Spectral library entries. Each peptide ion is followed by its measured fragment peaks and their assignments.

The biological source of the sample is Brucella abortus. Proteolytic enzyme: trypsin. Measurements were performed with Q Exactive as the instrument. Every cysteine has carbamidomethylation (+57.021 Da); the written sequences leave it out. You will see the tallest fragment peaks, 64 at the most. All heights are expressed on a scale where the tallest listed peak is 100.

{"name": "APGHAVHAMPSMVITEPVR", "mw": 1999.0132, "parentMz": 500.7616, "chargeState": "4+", "x": [601.333, 371.230, 436.713, 872.427, 175.120, 519.754, 573.338, 714.413, 474.270, 532.257, 528.757, 873.418, 120.082, 594.276, 757.370, 585.278, 354.214, 169.134, 690.336, 335.676, 197.129, 320.162, 186.088, 226.119, 689.328, 152.057, 141.103, 670.350, 136.076, 185.093, 359.238, 556.287, 777.387, 482.272, 267.150, 130.086, 147.113, 387.202, 167.083, 208.466], "i": [100, 83, 75, 48, 40, 33, 31, 28, 28, 28, 28, 26, 23, 22, 21, 12, 11, 10, 10, 10, 10, 9, 9, 8, 8, 8, 7, 7, 7, 7, 7, 7, 6, 6, 6, 6, 6, 6, 6, 6], "label": ["y5+", "", "b9++", "b9+", "y1+", "b11-H2O++", "", "y6+", "", "", "b11++", "", "", "b12++", "", "b12-H2O++", "y3-NH3+", "internal PV-CO", "", "b7++", "internal PV", "", "", "b3+", "", "", "a2+", "b7+", "", "internal PS", "", "y10-NH3++", "", "y4-H2O+", "b6++", "", "", "", "internal PS-H2O", ""]}
Conf.: confident

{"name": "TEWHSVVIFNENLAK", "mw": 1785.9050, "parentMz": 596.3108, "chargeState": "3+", "x": [120.081, 835.433, 839.409, 688.366, 722.325, 740.338, 641.271, 948.515, 689.359, 187.144, 244.094, 356.676, 554.237, 218.151, 445.277, 623.254, 643.393, 618.285, 358.136, 952.489, 147.113, 574.322, 923.485, 976.517, 695.369, 203.103, 977.508, 318.093, 967.564, 821.388, 331.234, 157.060, 324.144, 811.410, 201.124, 159.092, 262.120, 671.338, 471.219, 654.317, 233.165, 231.099, 492.240, 129.103, 818.407, 712.350, 526.243, 699.321, 321.138, 1048.565, 223.145, 175.119, 406.211, 386.207], "i": [100, 74, 66, 57, 49, 33, 33, 20, 19, 18, 17, 16, 16, 15, 15, 15, 14, 14, 13, 13, 13, 13, 8, 7, 7, 7, 7, 7, 7, 7, 7, 7, 7, 7, 7, 7, 6, 6, 6, 6, 5, 5, 5, 5, 5, 5, 5, 5, 4, 4, 4, 4, 4, 4], "label": ["F immonium", "y7+", "b7+", "y6+", "b6-H2O+", "b6+", "b5+", "y8+", "", "", "internal NE", "", "b4+", "y2+", "y4+", "b5-H2O+", "", "", "internal NEN", "b8+", "y1+", "y5+", "", "", "", "a2+", "", "", "", "b7-H2O+", "y3+", "", "internal WH", "a7+", "y2-NH3+", "W immonium", "internal FN", "y6-NH3+", "internal NENL", "", "", "b2+", "", "y1-H2O+", "y7-NH3+", "", "a4+", "", "b5++", "", "y4++", "", "", ""]}
Conf.: confident

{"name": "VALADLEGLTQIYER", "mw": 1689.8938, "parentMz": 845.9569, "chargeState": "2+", "x": [979.522, 1108.565, 1336.676, 809.416, 1407.716, 171.113, 1221.649, 300.156, 284.197, 467.227, 175.119, 470.262, 922.498, 580.309, 239.176, 371.189, 185.129, 708.365, 143.118, 1520.789, 452.252, 484.278, 1091.560, 1090.558, 157.134, 304.163, 355.236, 399.225, 528.267, 599.302, 538.325, 256.165, 413.240, 385.249, 962.482, 583.346, 769.407, 1108.839, 343.199, 243.134, 542.278, 468.220, 201.124, 712.384, 429.197, 613.317, 229.120, 456.283, 1318.663, 450.198, 442.269, 1389.703, 554.288, 255.133, 496.272, 303.179, 581.300, 415.182, 357.177], "i": [100, 70, 52, 36, 35, 32, 31, 26, 25, 17, 15, 14, 12, 11, 11, 11, 11, 11, 10, 8, 7, 6, 6, 6, 6, 6, 5, 5, 5, 5, 5, 4, 4, 4, 4, 3, 2, 2, 2, 2, 2, 2, 2, 2, 2, 2, 2, 2, 2, 2, 2, 2, 2, 2, 2, 2, 2, 1, 1], "label": ["y8+", "y9+", "y11+", "y6+", "y12+", "b2+", "y10+", "internal LAD", "b3+", "y3+", "y1+", "b5+", "y7+", "y4+", "", "", "internal AL", "y5+", "a2+", "y13+", "b5-H2O+", "", "y9-H2O+ M+1", "y9-H2O+", "internal AL-CO", "y2+", "b4+", "", "", "", "", "internal ALA", "internal LADL", "", "", "b6+", "b8+", "", "internal LTQ", "internal LE", "", "", "internal DL-CO", "b7+", "internal ADLE", "", "internal DL", "internal LTQI", "y11-H2O+", "y3-NH3+", "a5+", "y12-H2O+", "", "", "", "", "", "internal DLEG", ""]}
Conf.: confident

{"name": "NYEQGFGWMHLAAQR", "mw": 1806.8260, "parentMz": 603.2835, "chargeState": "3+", "x": [250.119, 136.076, 695.393, 558.335, 706.407, 120.081, 826.433, 445.252, 1005.557, 201.123, 692.829, 1092.584, 233.092, 1069.537, 637.312, 348.199, 159.092, 175.119, 535.273, 784.397, 129.104, 1012.518, 374.216, 197.129, 229.119, 343.198, 173.129, 141.103, 261.089, 182.038, 143.118], "i": [100, 98, 88, 76, 71, 62, 61, 61, 30, 29, 29, 28, 27, 27, 26, 26, 25, 24, 23, 23, 20, 19, 18, 17, 17, 17, 17, 16, 16, 16, 15], "label": ["a2+", "Y immonium", "y6+", "y5+", "", "F immonium", "y7+", "y4+", "", "", "y12-NH3++", "", "", "y9+", "y11++", "y6++", "W immonium", "y1+", "y9++", "", "", "y8+", "y3+", "", "", "", "", "", "b2-NH3+", "", ""]}
Conf.: confident

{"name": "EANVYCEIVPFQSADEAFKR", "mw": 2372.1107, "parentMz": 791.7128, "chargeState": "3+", "x": [1295.645, 297.120, 648.322, 315.131, 403.166, 453.145, 923.464, 368.192, 697.864, 183.078, 186.117, 1394.709, 290.081, 324.101, 566.229, 136.076, 650.363, 960.466, 396.191, 1051.516, 414.200, 217.134, 175.120, 245.129, 201.104, 373.188, 1198.588, 155.083, 386.204, 521.320, 765.390, 707.353, 1244.603, 1034.497, 831.424, 559.254, 538.233, 214.120, 552.215, 502.235, 375.169, 173.093, 898.935, 351.169, 706.854, 1278.621, 914.538, 980.444, 215.139, 718.347, 243.135, 362.133, 283.143, 369.176, 443.204, 169.098], "i": [100, 31, 26, 23, 22, 19, 19, 14, 12, 11, 11, 11, 11, 11, 11, 10, 10, 8, 8, 8, 7, 7, 7, 6, 5, 4, 4, 4, 4, 4, 4, 3, 3, 3, 3, 3, 3, 3, 3, 3, 3, 3, 3, 3, 3, 3, 3, 2, 2, 2, 2, 2, 2, 2, 2, 2], "label": ["y11+", "b3-H2O+", "y11++", "b3+", "internal CEI", "internal YCE", "y8+", "", "y12++", "b2-H2O+", "", "y12+", "internal CE", "internal YC", "internal YCEI", "Y immonium", "y5+", "", "b4-H2O+", "y9+", "b4+", "y3-NH3++", "y1+", "internal PF", "", "internal PFQ", "y10+", "", "a4+", "y4+", "y6+", "", "", "y9-NH3+", "", "b5-H2O+", "", "internal NV", "internal VYCE", "internal CEIV", "", "a2+", "y15++", "", "", "y11-NH3+", "", "", "internal EI-CO", "", "internal EI", "", "", "", "", ""]}
Conf.: confident